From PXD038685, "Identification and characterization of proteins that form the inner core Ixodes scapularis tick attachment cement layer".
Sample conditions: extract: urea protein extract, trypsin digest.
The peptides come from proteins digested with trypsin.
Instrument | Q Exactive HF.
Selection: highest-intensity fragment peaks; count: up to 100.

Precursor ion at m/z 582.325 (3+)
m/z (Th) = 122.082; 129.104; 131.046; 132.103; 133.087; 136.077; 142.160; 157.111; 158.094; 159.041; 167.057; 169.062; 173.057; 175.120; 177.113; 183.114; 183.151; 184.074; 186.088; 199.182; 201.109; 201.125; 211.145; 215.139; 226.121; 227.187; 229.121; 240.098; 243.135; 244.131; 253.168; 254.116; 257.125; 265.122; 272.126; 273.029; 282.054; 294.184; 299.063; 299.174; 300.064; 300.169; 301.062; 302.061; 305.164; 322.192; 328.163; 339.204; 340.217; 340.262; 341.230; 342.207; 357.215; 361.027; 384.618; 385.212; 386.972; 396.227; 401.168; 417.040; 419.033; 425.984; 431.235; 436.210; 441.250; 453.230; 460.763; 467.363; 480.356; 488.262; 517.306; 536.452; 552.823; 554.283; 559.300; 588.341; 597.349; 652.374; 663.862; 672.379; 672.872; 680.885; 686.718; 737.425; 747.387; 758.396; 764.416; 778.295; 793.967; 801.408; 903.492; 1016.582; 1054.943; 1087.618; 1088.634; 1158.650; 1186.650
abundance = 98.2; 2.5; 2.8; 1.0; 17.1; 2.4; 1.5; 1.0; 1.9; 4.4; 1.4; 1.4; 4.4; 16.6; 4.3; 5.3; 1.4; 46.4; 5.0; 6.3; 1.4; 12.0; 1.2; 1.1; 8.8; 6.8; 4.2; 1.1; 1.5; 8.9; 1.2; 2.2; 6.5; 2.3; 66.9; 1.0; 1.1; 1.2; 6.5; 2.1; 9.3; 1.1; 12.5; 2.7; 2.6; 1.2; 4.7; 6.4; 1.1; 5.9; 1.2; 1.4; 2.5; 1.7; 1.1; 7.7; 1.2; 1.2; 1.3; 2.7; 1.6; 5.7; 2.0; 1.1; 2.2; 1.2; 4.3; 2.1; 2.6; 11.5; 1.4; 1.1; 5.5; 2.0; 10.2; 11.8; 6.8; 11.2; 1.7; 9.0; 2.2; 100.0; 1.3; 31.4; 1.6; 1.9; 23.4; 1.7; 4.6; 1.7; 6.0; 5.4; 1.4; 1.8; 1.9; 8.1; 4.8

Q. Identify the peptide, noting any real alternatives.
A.
* (+43.01)-DLLGQAAIRPLTMFR - 0.85

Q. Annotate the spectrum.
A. 680.885 is y12(2+), 272.126 is b2, 737.425 is y13(2+), 764.416 is y6, 175.120 is y1, 588.341 is y10(2+), 652.374 is y11(2+), 244.131 is a2, 1158.650 is y10-NH3, 385.212 is b3, 257.125 is GQA internal, 903.492 is y7-NH3, 552.823 is y9(2+), 1016.582 is y8-NH3, 186.088 is GQ internal, 328.163 is GQAA internal, 793.967 is y14(2+), 159.041 is b1, 460.763 is y7(2+), 131.046 is a1, 305.164 is y2-NH3, 357.215 is a3, 254.116 is b2-H2O, 299.174 is LGQ internal, 554.283 is y4, 158.094 is y1-NH3, 1087.618 is y9-NH3, 747.387 is y6-NH3, 183.151 is PL-CO internal, 517.306 is y8(2+), 341.230 is AIR internal, 453.230 is y3, 322.192 is y2, 211.145 is PL internal, 215.139 is LT internal, 157.111 is y1-H2O

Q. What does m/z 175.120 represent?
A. m/z 175.120 is y1: the last residue (R), charge 1+.

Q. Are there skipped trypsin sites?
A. No site was missed.

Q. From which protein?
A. Putative vitellogenin-1 (A0A4D5RGV6, Ixodes scapularis), residues 1660 to 1674 (shared; other genes: 1).

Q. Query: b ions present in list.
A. b1, b2 and b3.